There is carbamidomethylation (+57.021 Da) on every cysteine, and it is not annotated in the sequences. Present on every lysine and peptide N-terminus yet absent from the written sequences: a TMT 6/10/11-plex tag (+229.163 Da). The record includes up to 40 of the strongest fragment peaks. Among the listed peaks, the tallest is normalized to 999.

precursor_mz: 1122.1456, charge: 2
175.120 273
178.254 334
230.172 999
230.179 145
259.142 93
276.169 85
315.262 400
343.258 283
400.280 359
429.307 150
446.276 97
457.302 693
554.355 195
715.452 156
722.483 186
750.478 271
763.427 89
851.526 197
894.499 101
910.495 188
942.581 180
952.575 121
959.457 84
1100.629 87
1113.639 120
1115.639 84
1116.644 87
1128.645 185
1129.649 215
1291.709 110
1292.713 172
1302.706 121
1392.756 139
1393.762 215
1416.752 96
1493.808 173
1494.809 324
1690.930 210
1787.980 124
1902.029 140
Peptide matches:
  LGGPPVTTYGENIGVLAVTR (secure)
Chemical formula: C98[13C]4H168N25[15N]O30
Calculated mass: 2242.2524 Da
Precursor mass error: +10.8 ppm
Share of listed intensity explained: 75%
Bonds covered: 13 of 19
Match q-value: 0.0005
Observed mass: 2242.277 Da
Peak assignments:
- 175.12: y1
- 230.17: cleaved tag
- 259.14: y2-NH3
- 276.17: y2
- 315.26: a1
- 343.26: b1
- 400.28: b2
- 429.31: a3
- 446.28: y4
- 457.30: b3
- 554.36: b4
- 715.45: y7
- 722.48: a6
- 750.48: b6
- 851.53: b7
- 942.58: y9
- 952.58: b8
- 1113.64: p-NH3++
- 1115.64: b9
- 1116.64: b9 isotope
- 1128.65: y11
- 1129.65: y11 isotope
- 1291.71: y12
- 1292.71: y12 isotope
- 1392.76: y13
- 1393.76: y13 isotope
- 1493.81: y14

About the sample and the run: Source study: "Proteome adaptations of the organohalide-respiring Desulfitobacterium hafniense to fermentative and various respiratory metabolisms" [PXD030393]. The sample originates from Desulfitobacterium hafniense DCB-2. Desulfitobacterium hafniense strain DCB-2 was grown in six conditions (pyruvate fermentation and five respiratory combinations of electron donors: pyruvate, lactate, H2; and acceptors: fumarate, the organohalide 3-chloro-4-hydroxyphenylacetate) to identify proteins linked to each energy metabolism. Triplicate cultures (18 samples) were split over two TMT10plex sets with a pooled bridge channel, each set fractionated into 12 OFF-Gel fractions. Experimental condition: strain: DCB-2; material: cells; extract: OFF-Gel peptide fraction; fraction: 07. Proteolysis was carried out with trypsin. Tandem mass spectra were obtained on Orbitrap Fusion Lumos by means of HCD fragmentation.